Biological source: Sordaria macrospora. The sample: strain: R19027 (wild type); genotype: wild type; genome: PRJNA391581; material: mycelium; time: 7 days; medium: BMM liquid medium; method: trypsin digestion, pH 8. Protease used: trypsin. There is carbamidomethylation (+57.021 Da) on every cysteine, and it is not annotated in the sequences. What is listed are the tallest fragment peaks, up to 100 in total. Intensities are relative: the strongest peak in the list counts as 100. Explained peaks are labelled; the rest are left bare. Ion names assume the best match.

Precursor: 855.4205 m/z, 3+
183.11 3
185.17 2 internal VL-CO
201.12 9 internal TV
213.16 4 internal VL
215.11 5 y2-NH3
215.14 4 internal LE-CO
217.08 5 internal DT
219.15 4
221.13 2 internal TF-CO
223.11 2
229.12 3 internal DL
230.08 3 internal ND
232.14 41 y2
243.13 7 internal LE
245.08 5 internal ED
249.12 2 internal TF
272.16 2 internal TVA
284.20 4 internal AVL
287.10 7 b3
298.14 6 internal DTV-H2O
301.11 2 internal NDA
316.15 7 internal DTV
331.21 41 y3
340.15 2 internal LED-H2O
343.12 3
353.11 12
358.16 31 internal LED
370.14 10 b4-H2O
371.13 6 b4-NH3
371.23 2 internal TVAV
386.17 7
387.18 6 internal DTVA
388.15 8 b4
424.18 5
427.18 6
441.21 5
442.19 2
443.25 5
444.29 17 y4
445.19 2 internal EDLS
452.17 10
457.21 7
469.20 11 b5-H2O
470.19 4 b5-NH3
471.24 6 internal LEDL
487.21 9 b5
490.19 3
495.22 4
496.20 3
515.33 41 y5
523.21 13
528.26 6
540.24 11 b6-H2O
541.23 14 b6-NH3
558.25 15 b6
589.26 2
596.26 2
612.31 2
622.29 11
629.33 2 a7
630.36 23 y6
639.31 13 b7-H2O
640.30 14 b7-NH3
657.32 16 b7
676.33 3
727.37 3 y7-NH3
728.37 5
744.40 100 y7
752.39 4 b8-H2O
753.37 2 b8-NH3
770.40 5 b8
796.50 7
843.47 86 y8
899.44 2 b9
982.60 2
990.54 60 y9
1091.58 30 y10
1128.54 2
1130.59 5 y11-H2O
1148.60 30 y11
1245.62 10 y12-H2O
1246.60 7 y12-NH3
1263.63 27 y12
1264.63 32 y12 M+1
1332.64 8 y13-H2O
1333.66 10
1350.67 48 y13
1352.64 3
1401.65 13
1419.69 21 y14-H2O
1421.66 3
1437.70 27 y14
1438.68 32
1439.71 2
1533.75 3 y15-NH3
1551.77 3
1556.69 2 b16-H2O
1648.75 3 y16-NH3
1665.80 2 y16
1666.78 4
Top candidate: GNDTVAVLEDLSSN(+0.98)GTFVNDAIVGR (almost certain, 99%)
Molecular formula: C108H174N30O42; Species: Sordaria macrospora; Measured neutral mass: 2563.240 Da; Order not shown by the fragments: G1-D3, D10-L11, G24-R25